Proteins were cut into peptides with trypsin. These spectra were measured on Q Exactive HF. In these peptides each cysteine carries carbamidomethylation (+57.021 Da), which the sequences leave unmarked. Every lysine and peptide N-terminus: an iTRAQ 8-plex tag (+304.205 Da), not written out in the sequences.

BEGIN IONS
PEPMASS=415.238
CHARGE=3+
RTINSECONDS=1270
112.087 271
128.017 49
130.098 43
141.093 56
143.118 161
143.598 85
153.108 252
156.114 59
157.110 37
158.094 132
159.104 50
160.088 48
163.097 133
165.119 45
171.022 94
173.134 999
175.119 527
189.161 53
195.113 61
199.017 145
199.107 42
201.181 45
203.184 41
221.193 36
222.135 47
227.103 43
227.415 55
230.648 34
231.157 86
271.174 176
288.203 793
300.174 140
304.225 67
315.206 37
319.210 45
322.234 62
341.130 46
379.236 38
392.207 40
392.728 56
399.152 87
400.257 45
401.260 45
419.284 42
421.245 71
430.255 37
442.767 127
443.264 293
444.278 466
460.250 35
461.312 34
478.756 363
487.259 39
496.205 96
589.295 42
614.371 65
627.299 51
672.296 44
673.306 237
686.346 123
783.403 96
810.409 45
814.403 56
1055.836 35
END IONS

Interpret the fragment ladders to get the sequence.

Since the precursor at m/z 415.238 has charge 3+, its neutral mass is 1242.692 Da.

y series | from C-terminus | start H2O + H+ (19.018):
y1 175.119: +156.101 = R
y2 288.203: +113.084 = L/I
y4 460.250: +172.047 = a gap that fits D + G (order open)
y5 589.295: +129.045 = E
y6 686.346: +97.051 = P
y7 783.403: +97.057 = P
Going from the last y ion to the whole peptide (MH+): 460.30 = R with the terminal +304.21

Reading, N- to C-terminus: RPPE<172.047>LR (unresolved stretches are given as masses). Leu and Ile weigh the same, so both are written L.

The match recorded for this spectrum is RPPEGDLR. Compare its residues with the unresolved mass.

172.047 = GD (calculated 172.048)
The peptide's calculated mass is 1242.699 Da.

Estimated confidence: 0.99
Annotation: y2 (288.203); y1 (175.119); b6²⁺ (478.756); imm(R-NH3) (112.087); y2-NH3 (271.174); y1-NH3 (158.094); y6 (686.346); int. PPEGD (496.205); y7 (783.403); int. PEGD (399.152); b1²⁺ (231.157); b5²⁺ (421.245); b4²⁺ (392.728); b3-H2O²⁺ (319.210); y5 (589.295); y7²⁺ (392.207); y1-H2O (157.110); y4 (460.250); b1 (461.312)